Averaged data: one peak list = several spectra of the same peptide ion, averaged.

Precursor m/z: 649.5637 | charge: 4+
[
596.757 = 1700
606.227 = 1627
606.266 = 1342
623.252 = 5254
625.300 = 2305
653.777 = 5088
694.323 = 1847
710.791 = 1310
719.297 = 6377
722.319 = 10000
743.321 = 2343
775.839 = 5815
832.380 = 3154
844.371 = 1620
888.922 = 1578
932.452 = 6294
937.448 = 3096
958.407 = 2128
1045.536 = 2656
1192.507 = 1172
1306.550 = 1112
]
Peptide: KYGC(+57.02)NVPLLLMNSFNTHDDTQK
Confidence: 99%
Elemental formula: C112H175N31O36S2
Intensity explained: 100%
Fragment assignments: 596.757 y10++ | 606.227 b5-NH3 | 606.266 y5 | 623.252 b5 | 625.300 y16+++ | 653.777 y11++ | 694.323 a6 | 710.791 y12-NH3++ | 719.297 y12++ | 722.319 b6 | 743.321 y6 | 775.839 y13++ | 832.380 y14++ | 844.371 y7 | 888.922 y15++ | 932.452 b8 | 937.448 y16++ | 958.407 y8 | 1045.536 b9 | 1192.507 y10 | 1306.550 y11

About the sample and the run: Organism of origin: Zea mays. Tandem mass spectra were obtained by CID.